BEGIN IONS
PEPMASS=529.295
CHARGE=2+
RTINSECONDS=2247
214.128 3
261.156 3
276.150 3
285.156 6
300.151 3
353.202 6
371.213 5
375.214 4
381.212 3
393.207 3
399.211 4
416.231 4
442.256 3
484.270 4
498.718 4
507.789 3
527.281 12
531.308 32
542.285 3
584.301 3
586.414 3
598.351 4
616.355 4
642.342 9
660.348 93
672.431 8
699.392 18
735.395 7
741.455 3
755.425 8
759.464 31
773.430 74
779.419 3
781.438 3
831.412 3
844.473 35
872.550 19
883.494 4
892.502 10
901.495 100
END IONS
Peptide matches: {"[Carbamyl]-LGALEGVVEK": "85%"}
Modifications: carbamylation on the N-terminus
Theoretical neutral mass: 1056.5815 Da
Protein's organism: Periconia digitata
Marked peaks: y2 276.150; b3 285.156; y9-H2O^2 442.256; b5 527.281; y5 531.308; b6 584.301; y6-H2O 642.342; y6 660.348; y7-H2O 755.425; y7 773.430; y8 844.473; y9-H2O 883.494; y9 901.495

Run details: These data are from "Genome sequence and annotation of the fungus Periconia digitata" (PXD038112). Origin (species): Periconia digitata. Recorded for this sample: strain: Y3 (CNCM I-4278); material: mycelium. Protease used: trypsin. Instrument used: timsTOF Pro.